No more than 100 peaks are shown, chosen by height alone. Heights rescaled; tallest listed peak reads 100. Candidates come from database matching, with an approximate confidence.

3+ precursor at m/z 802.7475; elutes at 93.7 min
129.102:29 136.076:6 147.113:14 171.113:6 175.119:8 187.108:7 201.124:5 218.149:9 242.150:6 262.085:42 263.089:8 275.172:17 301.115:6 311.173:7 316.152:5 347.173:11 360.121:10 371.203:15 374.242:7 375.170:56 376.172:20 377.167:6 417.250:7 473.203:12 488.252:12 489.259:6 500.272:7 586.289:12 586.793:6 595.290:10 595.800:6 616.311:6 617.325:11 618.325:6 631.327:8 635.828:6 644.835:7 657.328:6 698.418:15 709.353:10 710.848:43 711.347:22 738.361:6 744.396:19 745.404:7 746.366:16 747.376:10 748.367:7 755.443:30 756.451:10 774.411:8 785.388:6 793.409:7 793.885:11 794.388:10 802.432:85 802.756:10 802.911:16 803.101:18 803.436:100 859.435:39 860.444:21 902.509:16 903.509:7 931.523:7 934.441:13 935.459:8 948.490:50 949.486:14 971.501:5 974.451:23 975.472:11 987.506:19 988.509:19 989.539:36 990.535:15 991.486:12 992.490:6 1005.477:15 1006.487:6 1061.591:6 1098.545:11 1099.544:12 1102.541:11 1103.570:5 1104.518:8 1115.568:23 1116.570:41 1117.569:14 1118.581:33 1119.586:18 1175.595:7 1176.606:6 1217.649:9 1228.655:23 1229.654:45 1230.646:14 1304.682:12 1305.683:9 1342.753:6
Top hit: DVRPYIDDKSVESFGPNLVGAK
Posterior probability: 50%
Could also be: DVRPYLDDKSVESFGPNLVGAK - 50%
The I/L forms fit the peaks equally well.
Annotation for the leading candidate:
* 147.113 = y1
* 218.149 = y2
* 275.172 = y3
* 374.242 = y4
* 698.418 = y7
* 755.443 = y8
* 902.509 = y9
* 989.539 = y10
* 1118.581 = y11
* 1217.649 = y12
* 1304.682 = y13
* 774.411 = y15++
* 371.203 = b3
* 631.327 = b5
* 744.396 = b6
* 859.435 = b7
* 974.451 = b8
* 1102.541 = b9
* 595.290 = b10++
* 644.835 = b11++
* 709.353 = b12++
* 129.102 = y1-H2O
* 201.124 = y2-NH3
* 586.289 = b10-H2O++
* 635.828 = b11-H2O++
* 187.108 = a2
* 316.152 = SVE internal
* 136.076 = imm. Y
* 586.793 = b10-H2O++ isotope
* 745.404 = b6 isotope
* 756.451 = y8 isotope
* 860.444 = b7 isotope
* 903.509 = y9 isotope
* 990.535 = y10 isotope
* 1119.586 = y11 isotope
* 1305.683 = y13 isotope
Likely co-fragmented peptide: M(+15.99)NIIQQLEAEQAAK, charge 2, m/z 801.92; its peaks: b2 262.085, b3 375.170, b4 488.252, b5 616.311, y6 617.325, y7 746.366, y9 987.506, y10 1115.568, y11 1228.655

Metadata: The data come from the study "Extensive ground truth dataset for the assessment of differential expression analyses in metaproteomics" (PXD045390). Proteolysis: trypsin. Which instrument and fragmentation? Orbitrap Exploris 480 and HCD.